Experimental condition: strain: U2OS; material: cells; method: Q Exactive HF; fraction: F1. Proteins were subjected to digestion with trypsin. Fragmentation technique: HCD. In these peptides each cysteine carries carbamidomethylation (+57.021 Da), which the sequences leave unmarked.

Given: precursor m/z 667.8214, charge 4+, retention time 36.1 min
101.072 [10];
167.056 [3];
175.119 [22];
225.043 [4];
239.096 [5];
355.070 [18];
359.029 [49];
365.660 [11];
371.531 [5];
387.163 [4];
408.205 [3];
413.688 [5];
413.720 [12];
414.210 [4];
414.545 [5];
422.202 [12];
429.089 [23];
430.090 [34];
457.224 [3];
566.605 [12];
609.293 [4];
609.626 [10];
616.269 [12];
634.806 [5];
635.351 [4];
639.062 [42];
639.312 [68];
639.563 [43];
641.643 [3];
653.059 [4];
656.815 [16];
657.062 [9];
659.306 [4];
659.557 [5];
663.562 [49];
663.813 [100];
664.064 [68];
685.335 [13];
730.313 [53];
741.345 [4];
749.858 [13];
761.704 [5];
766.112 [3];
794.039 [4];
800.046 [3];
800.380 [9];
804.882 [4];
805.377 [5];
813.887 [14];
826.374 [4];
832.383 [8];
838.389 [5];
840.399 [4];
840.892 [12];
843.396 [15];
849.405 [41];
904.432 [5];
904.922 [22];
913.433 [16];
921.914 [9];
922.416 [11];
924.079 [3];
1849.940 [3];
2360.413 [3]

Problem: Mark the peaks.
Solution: Q immonium (101.07); y1 (175.12); b6^2 (365.66); b3 (387.16); b7-17^2 (413.69); y6^2 (413.72); y9^3 (414.21); y9^3 iso1 (414.55); b7^2 (422.20); y10^3 (457.22); y13^3 (566.61); y14^3 (609.29); b5 (616.27); y20^4 (639.06); y20^4 iso1 (639.31); y20^4 iso2 (639.56); parent-17^4 (663.56); parent-17^4 iso1 (663.81); parent-17^4 iso2 (664.06); y10^2 (685.34); b6 (730.31); y11-17^2 (741.35); y11^2 (749.86); y12-18^2 (804.88); y12-17^2 (805.38); y12^2 (813.89); b7-17 (826.37); y13-18^2 (840.40); y13-17^2 (840.89); b7 (843.40); y13^2 (849.41); y14-18^2 (904.43); y14-17^2 (904.92); y14^2 (913.43); b15^2 (921.91); b15^2 iso1 (922.42)

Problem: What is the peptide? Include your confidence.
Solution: DRDTQNLQAQEEEREFYNARR
Chance of being right: 0.99